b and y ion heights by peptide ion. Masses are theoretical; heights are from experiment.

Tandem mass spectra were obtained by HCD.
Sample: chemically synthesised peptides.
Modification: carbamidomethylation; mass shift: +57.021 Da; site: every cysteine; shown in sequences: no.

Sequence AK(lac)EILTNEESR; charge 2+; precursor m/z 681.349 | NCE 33
175.119	12	y1
262.151	11	y2
272.160	66	b2
391.194	5	y3
401.203	52	b3
514.287	9	b4
520.236	5	y4
634.279	15	y5
735.327	52	y6
848.411	69	y7
961.495	62	y8
1090.537	100	y9

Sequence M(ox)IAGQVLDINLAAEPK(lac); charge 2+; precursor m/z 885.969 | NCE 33
261.127	100	b2
332.164	93	b3
389.185	9	b4
445.229	13	y3
516.266	25	y4
517.244	20	b5
587.304	26	y5
616.312	15	b6
700.388	12	y6
814.430	34	y7
844.423	5	b8
927.515	34	y8
957.507	3	b9
1042.542	47	y9
1155.626	90	y10
1254.694	47	y11
1255.672	24	b12
1382.753	9	y12
1439.774	45	y13
1510.811	42	y14

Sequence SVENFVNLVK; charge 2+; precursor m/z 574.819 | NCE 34
147.113	35	y1
187.108	83	b2
246.181	24	y2
316.150	10	b3
359.265	19	y3
430.193	3	b4
473.308	57	y4
572.377	48	y5
577.262	7	b5
719.445	33	y6
833.488	51	y7
962.531	100	y8

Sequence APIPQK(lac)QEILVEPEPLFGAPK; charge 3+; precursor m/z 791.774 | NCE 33
147.113	26	y1
169.097	17	b2
244.166	33	y2
282.181	14	b3
315.203	9	y3
365.218	8	y7++
372.224	26	y4
478.266	13	y9++
482.759	35	b8++
507.293	10	b5
519.293	24	y5
539.301	9	b9++
632.377	5	y6
707.409	15	b6
729.429	79	y7
835.467	18	b7
955.525	100	y9
964.510	86	b8
1077.594	65	b9
1084.567	20	y10
1183.636	17	y11
1190.678	22	b10
1296.720	8	y12

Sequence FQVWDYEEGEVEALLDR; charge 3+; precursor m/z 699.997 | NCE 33
175.119	88	y1
276.134	60	b2
290.146	29	y2
294.179	6	y5++
375.203	26	b3
403.230	30	y3
516.314	27	y4
587.351	61	y5
676.309	11	b5
716.394	100	y6
815.462	44	y7
839.372	11	b6
944.505	8	y8
968.415	10	b7
1001.526	29	y9
1097.457	11	b8
1130.569	15	y10

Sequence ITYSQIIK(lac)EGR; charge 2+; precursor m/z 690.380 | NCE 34
175.119	40	y1
215.139	70	b2
232.140	23	y2
361.183	25	y3
378.202	35	b3
465.234	6	b4
561.299	51	y4
593.293	7	b5
674.383	100	y5
787.467	74	y6
915.526	40	y7
1002.558	100	y8
1148.620	4	b9
1165.621	78	y9
1266.669	26	y10

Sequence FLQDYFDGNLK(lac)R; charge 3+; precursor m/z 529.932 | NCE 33
175.119	100	y1
244.663	11	y3++
261.160	22	b2
375.235	71	y2
389.218	13	b3
461.243	10	y7++
488.319	64	y3
504.245	36	b4
602.362	32	y4
659.383	94	y5
667.309	16	b5
774.410	85	y6
921.479	12	y7
986.425	2	b8
1084.542	4	y8
1199.569	2	y9

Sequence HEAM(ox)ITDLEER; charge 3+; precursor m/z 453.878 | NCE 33
175.119	100	y1
243.094	16	b4++
267.109	39	b2
304.162	77	y2
338.146	59	b3
350.160	18	b6++
433.204	45	y3
485.181	90	b4
546.288	67	y4
598.265	18	b5
661.315	95	y5
762.363	36	y6

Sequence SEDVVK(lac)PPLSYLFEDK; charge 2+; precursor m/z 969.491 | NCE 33
147.113	27	y1
217.082	14	b2
262.140	4	y2
332.109	46	b3
431.177	35	b4
530.246	11	b5
604.814	9	y10++
651.335	6	y5
814.398	5	y6
1111.567	15	y9
1208.620	100	y10
1408.736	8	y11

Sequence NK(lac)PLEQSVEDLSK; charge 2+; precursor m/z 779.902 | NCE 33
147.113	86	y1
234.145	19	y2
315.166	100	b2
462.256	13	y4
591.298	31	y5
690.367	15	y6
777.399	16	y7
1034.500	17	y9
1244.637	49	y11

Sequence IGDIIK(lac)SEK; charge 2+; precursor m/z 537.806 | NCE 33
147.113	12	y1
171.113	15	b2
276.155	2	y2
286.140	37	b3
363.187	20	y3
399.224	10	b4
400.232	1	b7++
563.304	35	y4
676.388	39	y5
789.472	18	y6
904.499	31	y7
961.520	100	y8

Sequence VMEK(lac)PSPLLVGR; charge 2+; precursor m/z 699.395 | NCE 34
175.119	5	y1
231.116	9	b2
232.140	4	y2
327.719	1	y6++
331.209	3	y3
360.159	4	b3
371.235	2	y7++
419.761	2	y8++
444.293	2	y4
519.819	4	y9++
557.377	1	y5
560.275	3	b4
654.430	7	y6
741.462	5	y7
838.515	100	y8
1038.631	9	y9
1167.673	13	y10
1298.714	1	y11